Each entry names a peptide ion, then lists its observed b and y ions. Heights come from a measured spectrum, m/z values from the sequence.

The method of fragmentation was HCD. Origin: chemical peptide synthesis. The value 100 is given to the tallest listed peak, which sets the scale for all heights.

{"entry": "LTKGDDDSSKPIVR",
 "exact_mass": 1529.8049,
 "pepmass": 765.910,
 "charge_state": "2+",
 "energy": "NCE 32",
 "ms2": [[175.12, 14, "y1"], [215.14, 7, "b2"], [274.19, 8, "y2"], [484.32, 36, "y4"], [594.80, 12, "y11²⁺"], [612.42, 6, "y5"], [658.84, 100, "y12²⁺"], [699.45, 8, "y6"], [709.37, 42, "y13²⁺"], [786.48, 29, "y7"], [901.51, 22, "y8"], [1016.54, 19, "y9"], [1047.50, 11, "b10"], [1131.56, 16, "y10"], [1188.59, 72, "y11"], [1316.68, 14, "y12"]]}

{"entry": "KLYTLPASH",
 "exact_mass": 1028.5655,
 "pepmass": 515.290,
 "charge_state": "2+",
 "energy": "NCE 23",
 "ms2": [[156.08, 41, "y1"], [242.19, 25, "b2"], [243.11, 15, "y2"], [314.15, 3, "y3"], [405.25, 13, "b3"], [411.20, 61, "y4"], [451.24, 2, "y8²⁺"], [524.28, 16, "y5"], [619.38, 27, "b5"], [625.33, 32, "y6"], [787.47, 13, "b7"], [788.39, 100, "y7"], [874.50, 39, "b8"], [901.48, 62, "y8"]]}

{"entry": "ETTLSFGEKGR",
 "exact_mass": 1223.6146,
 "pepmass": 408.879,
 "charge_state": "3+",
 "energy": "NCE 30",
 "ms2": [[175.12, 2, "y1"], [231.10, 2, "b2"], [232.14, 7, "y2"], [273.65, 15, "y5²⁺"], [347.19, 39, "y6²⁺"], [360.24, 16, "y3"], [390.70, 100, "y7²⁺"], [447.25, 34, "y8²⁺"], [489.28, 8, "y4"], [497.77, 13, "y9²⁺"], [546.30, 59, "y5"], [548.29, 2, "y10²⁺"], [693.37, 17, "y6"], [780.40, 43, "y7"], [893.48, 3, "y8"]]}

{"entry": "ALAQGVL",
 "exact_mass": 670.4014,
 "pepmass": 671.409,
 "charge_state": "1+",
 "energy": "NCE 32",
 "ms2": [[132.10, 13, "y1"], [185.13, 100, "b2"], [231.17, 8, "y2"], [256.17, 52, "b3"], [288.19, 5, "y3"], [384.22, 16, "b4"], [416.25, 26, "y4"], [441.25, 48, "b5"], [487.29, 10, "y5"], [540.31, 27, "b6"]]}

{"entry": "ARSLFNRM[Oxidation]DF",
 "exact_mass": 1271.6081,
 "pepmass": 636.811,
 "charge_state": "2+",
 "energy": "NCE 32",
 "ms2": [[166.09, 13, "y1"], [228.15, 20, "b2"], [281.11, 13, "y2"], [315.18, 7, "b3"], [423.24, 20, "b7²⁺"], [428.26, 13, "b4"], [554.27, 100, "b9²⁺"], [575.33, 20, "b5"], [689.37, 13, "b6"], [698.29, 7, "y5"], [845.36, 7, "y6"], [1045.48, 20, "y8"]]}

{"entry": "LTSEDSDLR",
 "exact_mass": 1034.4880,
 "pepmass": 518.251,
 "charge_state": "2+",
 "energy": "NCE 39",
 "ms2": [[175.12, 34, "y1"], [215.14, 17, "b2"], [288.20, 76, "y2"], [403.23, 8, "y3"], [490.26, 54, "y4"], [605.29, 50, "y5"], [734.33, 24, "y6"], [821.36, 100, "y7"], [922.41, 36, "y8"]]}